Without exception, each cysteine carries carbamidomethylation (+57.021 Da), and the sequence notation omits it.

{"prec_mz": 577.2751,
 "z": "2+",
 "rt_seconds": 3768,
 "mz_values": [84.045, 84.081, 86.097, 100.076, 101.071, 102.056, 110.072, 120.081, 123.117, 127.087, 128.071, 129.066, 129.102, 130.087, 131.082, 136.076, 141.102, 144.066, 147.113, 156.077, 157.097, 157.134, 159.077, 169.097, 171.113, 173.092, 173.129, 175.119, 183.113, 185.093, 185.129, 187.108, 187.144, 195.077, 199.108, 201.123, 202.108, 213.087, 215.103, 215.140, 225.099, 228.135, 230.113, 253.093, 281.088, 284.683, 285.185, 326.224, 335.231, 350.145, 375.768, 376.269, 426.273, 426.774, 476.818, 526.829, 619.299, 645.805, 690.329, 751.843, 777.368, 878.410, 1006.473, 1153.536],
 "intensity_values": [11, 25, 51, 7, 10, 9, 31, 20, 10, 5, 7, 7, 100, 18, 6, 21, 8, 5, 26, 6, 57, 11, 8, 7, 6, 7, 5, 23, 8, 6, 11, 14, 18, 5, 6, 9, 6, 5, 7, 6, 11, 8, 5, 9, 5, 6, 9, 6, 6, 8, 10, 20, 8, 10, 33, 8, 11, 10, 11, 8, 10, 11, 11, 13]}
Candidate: FQTSAGNCLR
Probability: 0.90
PTMs: only the fixed ones; Calculated mass: 1152.5346 Da; Error: +0.9 ppm; Source protein: Small ribosomal subunit protein eS19 (rps-19, O18650); Position in protein: 92-101; Neutral mass: 1152.536 Da; Peptide ends: one end was not made by the enzyme; Order not shown by the fragments: G6-L9
Ions assigned:
  175.119 y1 +R
  619.299 y5
  690.329 y6 +A
  777.368 y7 +S
  878.410 y8 +T
  1006.473 y9 +Q
  1153.536 precursor
  84.045 imm Q-NH3
  86.097 imm L/I
  101.071 imm Q
  120.081 imm F

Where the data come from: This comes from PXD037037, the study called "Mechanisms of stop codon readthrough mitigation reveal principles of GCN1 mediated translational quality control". Species listed for the study: Caenorhabditis elegans and Homo sapiens. Digest: trypsin. Data were collected with HCD fragmentation on Q Exactive HF.